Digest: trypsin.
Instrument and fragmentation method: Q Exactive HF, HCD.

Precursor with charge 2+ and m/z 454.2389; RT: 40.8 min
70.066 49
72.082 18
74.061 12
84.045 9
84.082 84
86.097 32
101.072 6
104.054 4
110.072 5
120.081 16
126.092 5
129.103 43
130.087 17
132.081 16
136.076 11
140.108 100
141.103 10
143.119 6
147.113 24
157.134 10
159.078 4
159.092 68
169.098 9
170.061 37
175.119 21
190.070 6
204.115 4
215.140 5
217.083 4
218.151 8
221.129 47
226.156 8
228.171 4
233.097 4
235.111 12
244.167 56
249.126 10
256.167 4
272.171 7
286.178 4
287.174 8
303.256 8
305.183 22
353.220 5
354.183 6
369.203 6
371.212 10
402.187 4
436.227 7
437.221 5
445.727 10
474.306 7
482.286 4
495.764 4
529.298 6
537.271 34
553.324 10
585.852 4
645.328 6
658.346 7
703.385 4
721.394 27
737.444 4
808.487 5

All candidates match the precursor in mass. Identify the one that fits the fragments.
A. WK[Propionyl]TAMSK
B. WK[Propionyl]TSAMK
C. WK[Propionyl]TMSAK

(C)

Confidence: 90%
What each peak is:
147.11,y1
218.15,y2
305.18,y3
436.23,y4
537.27,y5
721.39,y6
371.21,b2
129.10,y1-H2O
130.09,y1-NH3
287.17,y3-H2O
703.39,y6-H2O
354.18,b2-NH3
445.73,precursor-NH3^2
74.06,imm(T)
84.08,imm(K-NH3)
104.05,imm(M)
159.09,imm(W)